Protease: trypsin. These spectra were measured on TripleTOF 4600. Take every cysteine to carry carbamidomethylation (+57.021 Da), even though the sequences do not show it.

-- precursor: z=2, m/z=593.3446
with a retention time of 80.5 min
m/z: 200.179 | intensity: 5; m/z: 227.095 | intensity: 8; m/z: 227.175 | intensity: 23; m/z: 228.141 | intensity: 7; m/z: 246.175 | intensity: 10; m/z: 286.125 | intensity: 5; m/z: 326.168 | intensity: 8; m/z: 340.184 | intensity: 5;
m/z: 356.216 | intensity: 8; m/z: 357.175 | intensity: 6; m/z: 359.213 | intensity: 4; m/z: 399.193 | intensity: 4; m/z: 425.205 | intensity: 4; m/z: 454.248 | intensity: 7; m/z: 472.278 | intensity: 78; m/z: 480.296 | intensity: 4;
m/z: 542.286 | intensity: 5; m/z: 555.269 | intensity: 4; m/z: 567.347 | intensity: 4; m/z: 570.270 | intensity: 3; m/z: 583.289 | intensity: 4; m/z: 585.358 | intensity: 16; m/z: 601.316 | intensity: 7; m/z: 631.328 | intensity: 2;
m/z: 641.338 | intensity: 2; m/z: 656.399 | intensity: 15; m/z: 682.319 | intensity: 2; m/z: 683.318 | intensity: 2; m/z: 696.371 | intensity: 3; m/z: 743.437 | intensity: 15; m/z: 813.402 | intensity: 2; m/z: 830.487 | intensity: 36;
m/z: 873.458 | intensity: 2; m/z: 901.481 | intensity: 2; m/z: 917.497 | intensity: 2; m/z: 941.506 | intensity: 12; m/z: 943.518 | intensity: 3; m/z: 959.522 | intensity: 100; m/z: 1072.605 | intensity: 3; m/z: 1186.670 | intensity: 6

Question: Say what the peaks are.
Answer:
mz,ion
472.278,y4
585.358,y5
656.399,y6
743.437,y7
959.522,y9
1072.605,y10
227.175,b2
356.216,b3
601.316,b6
567.347,y5-H2O
941.506,y9-H2O

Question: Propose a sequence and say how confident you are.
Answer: {"LIESSALPEVK": "almost certain, 99%"}

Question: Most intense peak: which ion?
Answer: m/z 959.522 represents y9, namely the last 9 residues (ESSALPEVK), charge 1+.